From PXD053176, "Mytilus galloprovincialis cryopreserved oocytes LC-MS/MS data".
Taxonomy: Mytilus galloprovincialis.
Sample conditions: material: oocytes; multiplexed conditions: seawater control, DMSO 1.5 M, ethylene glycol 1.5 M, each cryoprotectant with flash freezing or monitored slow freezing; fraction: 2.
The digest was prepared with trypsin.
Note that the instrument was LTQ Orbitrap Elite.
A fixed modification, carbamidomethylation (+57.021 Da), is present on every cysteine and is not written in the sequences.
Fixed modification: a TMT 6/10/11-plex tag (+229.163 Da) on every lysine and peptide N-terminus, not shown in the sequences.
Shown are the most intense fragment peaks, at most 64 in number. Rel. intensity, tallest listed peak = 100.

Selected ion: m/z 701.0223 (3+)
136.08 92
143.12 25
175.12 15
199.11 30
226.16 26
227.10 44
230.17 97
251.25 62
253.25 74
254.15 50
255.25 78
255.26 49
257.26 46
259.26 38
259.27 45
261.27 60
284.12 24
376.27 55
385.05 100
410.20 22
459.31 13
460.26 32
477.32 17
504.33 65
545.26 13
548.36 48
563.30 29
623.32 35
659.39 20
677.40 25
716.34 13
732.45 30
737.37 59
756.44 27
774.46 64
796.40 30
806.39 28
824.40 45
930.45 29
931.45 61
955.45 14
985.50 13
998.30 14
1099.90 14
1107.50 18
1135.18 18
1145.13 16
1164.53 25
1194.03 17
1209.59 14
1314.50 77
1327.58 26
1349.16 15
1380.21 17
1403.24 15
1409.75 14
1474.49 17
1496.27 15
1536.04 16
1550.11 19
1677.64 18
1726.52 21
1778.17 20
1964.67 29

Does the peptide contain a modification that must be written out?
No modification to report.

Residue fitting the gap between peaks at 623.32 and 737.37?
The residue mass of asparagine (N) is 114.04, which matches the gap of 114.05.

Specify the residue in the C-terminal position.
Lysine, i.e. K.

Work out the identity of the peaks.
- 376.27: y1 +K
- 477.32: y2 +T
- 548.36: y3 +A
- 677.40: y4 +E
- 774.46: y5 +P
- 460.26: b2 +TE
- 623.32: b3 +Y
- 737.37: b4 +N
- 824.40: b5 +S
- 1107.50: b8 +PEG
- 1164.53: b9 +G
- 1327.58: b10 +Y
- 459.31: y2-18
- 659.39: y4-18
- 756.44: y5-18
- 806.39: b5-18
- 796.40: a5
- 284.12: internal PEG
- 136.08: imm(Y)
- 230.17: intact tag

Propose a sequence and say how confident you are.
TEYNSPEGGYPEATK
Probability correct: 0.99

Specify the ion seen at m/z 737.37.
The signal at m/z 737.37 is annotated b4: the first 4 residues (TEYN), charge 1+.

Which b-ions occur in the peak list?
b2, b3, b4, b5, b8, b9 and b10.

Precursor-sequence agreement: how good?
The error is +1.6 ppm, given a calculated m/z of 701.0212.

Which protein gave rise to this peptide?
RNA helicase (MGAL_10B055358, A0A8B6C6W9), residues 287 to 301.